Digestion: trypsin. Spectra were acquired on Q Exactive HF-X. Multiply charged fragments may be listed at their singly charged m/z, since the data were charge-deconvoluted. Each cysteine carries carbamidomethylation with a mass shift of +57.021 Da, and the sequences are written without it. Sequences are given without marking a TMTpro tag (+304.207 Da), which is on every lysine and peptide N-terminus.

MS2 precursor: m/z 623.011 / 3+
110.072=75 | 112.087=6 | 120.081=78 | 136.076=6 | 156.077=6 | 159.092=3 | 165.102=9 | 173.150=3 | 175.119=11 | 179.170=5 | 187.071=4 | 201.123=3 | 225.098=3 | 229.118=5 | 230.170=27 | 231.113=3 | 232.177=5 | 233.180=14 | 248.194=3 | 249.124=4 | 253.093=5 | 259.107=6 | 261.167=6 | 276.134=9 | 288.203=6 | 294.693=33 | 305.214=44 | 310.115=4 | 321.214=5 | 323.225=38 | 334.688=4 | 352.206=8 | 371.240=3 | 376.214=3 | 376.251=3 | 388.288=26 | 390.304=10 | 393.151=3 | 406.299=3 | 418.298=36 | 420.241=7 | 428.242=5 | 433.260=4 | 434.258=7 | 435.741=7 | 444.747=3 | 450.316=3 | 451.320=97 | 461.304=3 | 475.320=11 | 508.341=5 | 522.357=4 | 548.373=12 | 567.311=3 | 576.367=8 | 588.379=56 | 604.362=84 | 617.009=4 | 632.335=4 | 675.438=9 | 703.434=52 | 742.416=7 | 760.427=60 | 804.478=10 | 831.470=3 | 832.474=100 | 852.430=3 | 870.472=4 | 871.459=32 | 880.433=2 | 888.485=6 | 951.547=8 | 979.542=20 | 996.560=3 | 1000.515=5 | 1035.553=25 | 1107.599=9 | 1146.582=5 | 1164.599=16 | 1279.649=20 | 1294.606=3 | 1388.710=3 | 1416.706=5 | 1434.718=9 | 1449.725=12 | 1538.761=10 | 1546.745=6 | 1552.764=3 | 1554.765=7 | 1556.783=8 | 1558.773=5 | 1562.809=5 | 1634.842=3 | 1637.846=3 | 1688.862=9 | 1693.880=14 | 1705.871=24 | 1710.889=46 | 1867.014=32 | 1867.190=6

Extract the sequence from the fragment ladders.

The precursor, m/z 623.011 with charge state 3+, has neutral mass 1866.011 Da.

y ions: C-terminus first, starting mass water plus a proton (19.018):
y1 451.320: +432.302 = K(+304.21)
y2 588.379: +137.059 = H
y4 760.427: +172.048 = maybe D + G; order not shown
y5 888.485: +128.058 = Q
y6 1035.553: +147.068 = F
y(n) 1449.725: +414.172 = residues left unassigned
Between the last y ion and the whole peptide (MH+): 417.29 = L/I with the terminal +304.21

b series, N-terminal end first, starting from the mass of a proton (1.007):
b1 418.298: +417.291 = L/I with the terminal +304.21
b2 475.320: +57.022 = G
b3 604.362: +129.042 = E
b4 703.434: +99.072 = V
b5 832.474: +129.040 = E
b6 979.542: +147.068 = F
b7 1107.599: +128.057 = Q
b9 1279.649: +172.050 = maybe D + G; order not shown
b10 1416.706: +137.057 = H
Step from the last b ion to MH+ less water: 432.30 = K(+304.21)

Reading, N- to C-terminus: LGEVEFQ<172.050>HK (unresolved stretches are given as masses). L is written for L/I.

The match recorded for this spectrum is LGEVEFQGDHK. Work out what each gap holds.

Gap 172.050 -> GD (172.048)
Calculated mass 1866.013 Da; observed 1866.011 Da.

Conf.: high, 99%
Fragment assignments: 110.072 imm. H | 120.081 imm. F | 187.071 int GE | 201.123 int EV-CO | 225.098 int DH-CO | 229.118 int EV | 253.093 int DH | 276.134 int FQ | 294.693 y2++ | 305.214 cleaved tag | 310.115 int GDH | 352.206 y3++ | 390.304 a1 | 418.298 b1 | 435.741 y5-H2O++ | 444.747 y5++ | 451.320 y1 | 475.320 b2 | 576.367 a3 | 588.379 y2 | 604.362 b3 | 617.009 prec-H2O+++ | 632.335 y8++ | 675.438 a4 | 703.434 b4 | 742.416 y4-H2O | 760.427 y4 | 804.478 a5 | 832.474 b5 | 870.472 y5-H2O | 871.459 y5-NH3 | 888.485 y5 | 951.547 a6 | 979.542 b6 | 1035.553 y6 | 1107.599 b7 | 1146.582 y7-H2O | 1279.649 b9 | 1388.710 a10 | 1416.706 b10 | 1449.725 y10 | 1867.014 prec